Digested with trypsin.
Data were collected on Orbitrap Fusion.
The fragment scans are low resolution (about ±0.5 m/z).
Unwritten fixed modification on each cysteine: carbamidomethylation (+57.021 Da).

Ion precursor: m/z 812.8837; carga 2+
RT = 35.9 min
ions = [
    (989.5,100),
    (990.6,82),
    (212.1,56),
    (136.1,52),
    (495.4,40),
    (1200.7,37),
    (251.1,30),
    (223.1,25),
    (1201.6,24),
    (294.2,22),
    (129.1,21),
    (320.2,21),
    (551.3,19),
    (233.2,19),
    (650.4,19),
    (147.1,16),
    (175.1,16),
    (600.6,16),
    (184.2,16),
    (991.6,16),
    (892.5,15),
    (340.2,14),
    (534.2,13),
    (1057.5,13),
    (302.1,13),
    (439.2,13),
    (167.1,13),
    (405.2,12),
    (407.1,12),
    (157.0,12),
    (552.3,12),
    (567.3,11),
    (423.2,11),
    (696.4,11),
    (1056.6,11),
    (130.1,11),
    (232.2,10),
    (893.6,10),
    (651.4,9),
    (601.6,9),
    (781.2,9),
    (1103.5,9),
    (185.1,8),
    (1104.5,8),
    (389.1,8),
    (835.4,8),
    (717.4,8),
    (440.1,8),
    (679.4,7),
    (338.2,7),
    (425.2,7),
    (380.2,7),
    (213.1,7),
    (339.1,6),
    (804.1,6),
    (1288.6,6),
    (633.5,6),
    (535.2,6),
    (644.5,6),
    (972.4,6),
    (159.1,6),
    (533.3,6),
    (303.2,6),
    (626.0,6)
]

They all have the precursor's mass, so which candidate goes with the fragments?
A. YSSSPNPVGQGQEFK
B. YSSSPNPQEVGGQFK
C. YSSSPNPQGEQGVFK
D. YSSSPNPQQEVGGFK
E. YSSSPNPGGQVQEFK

E; YSSSPNPGGQVQEFK.

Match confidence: very high, 99%
Peak annotations:
ion	m/z
y1	147.1
y2	294.2
y3	423.2
y4	551.3
y5	650.4
y7	835.4
y8	892.5
y9	989.5
y9 2+	495.4
y10	1103.5
y11	1200.7
y12 2+	644.5
b2	251.1
b3	338.2
b4	425.2
y1-H2O	129.1
y3-H2O	405.2
y4-H2O	533.3
y4-NH3	534.2
y5-NH3	633.5
y9-NH3	972.4
b2-H2O	233.2
b3-H2O	320.2
b4-H2O	407.1
b11-H2O	1056.6
b11-NH3	1057.5
a2	223.1
parent-H2O 2+	804.1
y4-NH3 isotope	535.2
y5 isotope	651.4
y8 isotope	893.6
y11 isotope	1201.6